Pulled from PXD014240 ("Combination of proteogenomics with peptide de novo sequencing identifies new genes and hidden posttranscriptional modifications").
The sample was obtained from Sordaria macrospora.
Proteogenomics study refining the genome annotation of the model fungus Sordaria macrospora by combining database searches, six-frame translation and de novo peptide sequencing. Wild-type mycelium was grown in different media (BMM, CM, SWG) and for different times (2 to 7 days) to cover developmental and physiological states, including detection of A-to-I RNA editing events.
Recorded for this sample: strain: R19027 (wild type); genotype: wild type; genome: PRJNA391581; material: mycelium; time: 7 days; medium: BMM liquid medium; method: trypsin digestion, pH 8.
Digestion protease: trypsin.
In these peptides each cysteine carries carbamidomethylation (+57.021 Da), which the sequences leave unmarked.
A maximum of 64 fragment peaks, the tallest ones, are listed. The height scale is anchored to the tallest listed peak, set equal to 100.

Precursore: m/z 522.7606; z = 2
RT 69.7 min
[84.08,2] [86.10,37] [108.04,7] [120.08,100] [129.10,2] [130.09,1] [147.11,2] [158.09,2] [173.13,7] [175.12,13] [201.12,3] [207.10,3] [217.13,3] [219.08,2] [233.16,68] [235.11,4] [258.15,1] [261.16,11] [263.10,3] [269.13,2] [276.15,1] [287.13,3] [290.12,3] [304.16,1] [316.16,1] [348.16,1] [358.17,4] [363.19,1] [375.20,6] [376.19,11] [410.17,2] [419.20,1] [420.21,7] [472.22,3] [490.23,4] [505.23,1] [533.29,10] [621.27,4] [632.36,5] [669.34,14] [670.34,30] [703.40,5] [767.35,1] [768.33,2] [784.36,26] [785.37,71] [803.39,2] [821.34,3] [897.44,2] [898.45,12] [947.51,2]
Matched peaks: imm. L/I = 86.10; imm. F = 120.08; y(1)-NH3 = 158.09; y(1) = 175.12; a(2) = 233.16; int DF-CO = 235.11; b(2) = 261.16; int DF = 263.10; y(2)-NH3 = 287.13; y(2) = 304.16; int FAE = 348.16; b(3)-H2O = 358.17; y(3) = 375.20; b(3) = 376.19; int DFF = 410.17; y(5) = 669.34; y(6) = 784.36; y(7) = 897.44
Likeliest peptide: FLDFFAER (99%)
Calculated mass: 1043.5076 Da | Intensity explained: 60% | Backbone bonds with an ion: 6 of 7 | Source protein: Alanine--tRNA ligase (ALA1, A0A8S8ZG11) | Species: Sordaria macrospora | Precursor neutral mass: 1043.507 Da | Peptide ends: one end was not made by the enzyme | Stretches of unproven order: none